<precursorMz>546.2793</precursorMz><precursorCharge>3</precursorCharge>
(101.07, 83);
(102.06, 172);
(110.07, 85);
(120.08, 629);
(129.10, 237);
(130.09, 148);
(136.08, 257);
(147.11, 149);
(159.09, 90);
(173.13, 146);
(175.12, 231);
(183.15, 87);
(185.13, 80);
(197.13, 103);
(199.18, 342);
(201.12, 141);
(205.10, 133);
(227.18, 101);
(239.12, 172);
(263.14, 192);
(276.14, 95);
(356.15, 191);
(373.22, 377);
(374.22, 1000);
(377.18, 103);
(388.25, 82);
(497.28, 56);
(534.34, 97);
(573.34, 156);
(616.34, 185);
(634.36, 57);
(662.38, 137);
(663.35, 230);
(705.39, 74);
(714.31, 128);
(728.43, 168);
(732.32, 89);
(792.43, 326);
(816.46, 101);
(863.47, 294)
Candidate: QFTPEEISAM[Oxidation]VLQK
Confidence in the match: high, 99%
Mods: oxidation on M10
Elemental formula: C72H117N17O24S
Monoisotopic mass: 1635.8178 Da
Precursor error: -1.1 ppm
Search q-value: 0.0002
Source protein: Glucose-regulated protein 78, putative (Tb11.02.5450, Q384Q5)
Precursor neutral mass: 1635.816 Da
Identified fragments: 120.08 = imm. F | 792.43 = y7 | 129.10 = y1-H2O | 356.15 = internal PEE | 102.06 = imm. E | 728.43 = y7-CH4SO | 147.11 = y1 | 130.09 = y1-NH3 | 714.31 = b6-H2O | 377.18 = b3 | 276.14 = b2 | 732.32 = b6 | 101.07 = a1 | 388.25 = y3 | 705.39 = y6 | 634.36 = y5

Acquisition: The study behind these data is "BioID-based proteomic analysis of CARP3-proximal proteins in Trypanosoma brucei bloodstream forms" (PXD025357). This one is from Trypanosoma brucei. Sample details: material: cells; time: bloodstream form. Cleaved with trypsin. What were the spectra measured on? Q Exactive. Fragment m/z values are singly charged equivalents where a charge could be assigned, and as recorded otherwise.